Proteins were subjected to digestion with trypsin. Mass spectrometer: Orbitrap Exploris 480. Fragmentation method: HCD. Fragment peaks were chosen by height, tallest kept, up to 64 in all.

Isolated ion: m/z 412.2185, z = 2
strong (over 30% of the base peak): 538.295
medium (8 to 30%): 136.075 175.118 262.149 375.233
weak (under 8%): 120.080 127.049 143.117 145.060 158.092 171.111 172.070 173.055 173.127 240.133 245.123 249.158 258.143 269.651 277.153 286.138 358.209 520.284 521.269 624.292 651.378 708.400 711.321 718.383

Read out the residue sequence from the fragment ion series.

The 2+ precursor at m/z 412.2185 corresponds to a neutral mass of 822.422 Da.

y ladder from the C-terminus, baseline water + proton = 19.018:
y1 175.118: +156.100 = R
y2 262.149: +87.031 = S
y3 375.233: +113.084 = L/I
y4 538.295: +163.062 = Y
y5 651.378: +113.083 = L/I
y6 708.400: +57.022 = G
Beyond the last y ion, up to the whole peptide (MH+): 115.03 = D

b series | from N-terminus | start H+ (1.007):
b2 173.055: +172.048 = perhaps D + G (order unknown)
b3 286.138: +113.083 = L/I

DGIYLSR is the matched peptide, and its calculated mass is 822.424 Da. These steps cannot tell L from I.

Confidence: very strong, 99%
Peaks accounted for:
* 136.075 = imm Y
* 143.117 = internal GI-CO
* 145.060 = a2
* 158.092 = y1-NH3
* 171.111 = internal GI
* 173.055 = b2
* 175.118 = y1
* 245.123 = y2-NH3
* 249.158 = internal IY-CO
* 258.143 = a3
* 262.149 = y2
* 269.651 = y4^2
* 277.153 = internal IY
* 286.138 = b3
* 358.209 = y3-NH3
* 375.233 = y3
* 520.284 = y4-H2O
* 521.269 = y4-NH3
* 538.295 = y4
* 651.378 = y5
* 708.400 = y6